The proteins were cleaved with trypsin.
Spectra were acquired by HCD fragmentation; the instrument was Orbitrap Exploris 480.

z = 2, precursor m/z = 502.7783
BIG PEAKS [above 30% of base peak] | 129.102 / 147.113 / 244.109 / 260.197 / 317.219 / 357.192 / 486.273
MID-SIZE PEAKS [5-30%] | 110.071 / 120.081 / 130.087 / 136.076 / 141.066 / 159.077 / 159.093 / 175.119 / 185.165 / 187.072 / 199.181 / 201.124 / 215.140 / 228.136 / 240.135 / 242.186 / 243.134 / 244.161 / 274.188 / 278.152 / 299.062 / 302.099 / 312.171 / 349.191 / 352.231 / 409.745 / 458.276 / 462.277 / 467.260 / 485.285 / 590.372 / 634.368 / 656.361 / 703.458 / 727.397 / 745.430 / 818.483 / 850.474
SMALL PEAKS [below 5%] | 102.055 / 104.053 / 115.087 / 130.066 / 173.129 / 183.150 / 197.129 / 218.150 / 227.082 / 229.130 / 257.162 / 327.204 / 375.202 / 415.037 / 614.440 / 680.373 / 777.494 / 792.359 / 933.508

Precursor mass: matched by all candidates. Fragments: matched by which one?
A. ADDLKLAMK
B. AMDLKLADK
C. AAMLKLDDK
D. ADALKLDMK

A, namely ADDLKLAMK.

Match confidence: near certain
Ions assigned: 129.102 -> y1-H2O | 147.113 -> y1 | 130.087 -> y1-NH3 | 467.260 -> y8++ | 590.372 -> y5 | 302.099 -> b3 | 818.483 -> y7 | 409.745 -> y7++ | 462.277 -> y4 | 187.072 -> b2 | 727.397 -> b7 | 703.458 -> y6 | 159.077 -> a2 | 278.152 -> y2 | 656.361 -> b6 | 352.231 -> y6++ | 349.191 -> y3 | 104.053 -> Imm-M | 933.508 -> y8